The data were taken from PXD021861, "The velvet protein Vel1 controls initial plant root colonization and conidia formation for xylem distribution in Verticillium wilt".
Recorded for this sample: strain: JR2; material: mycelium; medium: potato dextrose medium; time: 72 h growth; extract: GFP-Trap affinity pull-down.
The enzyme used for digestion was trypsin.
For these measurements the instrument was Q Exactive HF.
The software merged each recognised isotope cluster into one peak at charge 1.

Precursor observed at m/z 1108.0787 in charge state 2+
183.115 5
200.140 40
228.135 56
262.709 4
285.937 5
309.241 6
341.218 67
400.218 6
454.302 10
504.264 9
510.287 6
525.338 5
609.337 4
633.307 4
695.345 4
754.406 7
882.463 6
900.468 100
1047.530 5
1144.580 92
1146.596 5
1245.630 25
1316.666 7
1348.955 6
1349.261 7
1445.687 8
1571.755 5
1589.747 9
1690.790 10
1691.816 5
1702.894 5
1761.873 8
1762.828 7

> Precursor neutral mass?
A neutral mass of 2214.143 Da follows from (m/z − 1.00728) × 2.

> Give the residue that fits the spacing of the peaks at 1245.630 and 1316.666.
Taking the difference yields 71.036, in agreement with alanine (A), residue mass 71.037.

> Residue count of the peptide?
The peptide is 21 residues long.

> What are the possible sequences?
NILIATGSEATPFPGLEIDEK
P(correct): 99%

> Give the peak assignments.
200.140: a2; 228.135: b2; 341.218: b3; 454.302: b4; 504.264: y4; 510.287: int PGLEI; 525.338: b5; 633.307: y5; 882.463: b9-NH3; 900.468: y8; 1047.530: y9; 1144.580: y10; 1245.630: y11; 1316.666: y12; 1571.755: y15-H2O; 1589.747: y15; 1690.790: y16

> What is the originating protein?
Dihydrolipoyl dehydrogenase (BJF96_g10033, A0A2J8D0L6), residues 179 to 199.

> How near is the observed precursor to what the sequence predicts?
m/z calculated: 1108.0783. Resulting error: +0.4 ppm.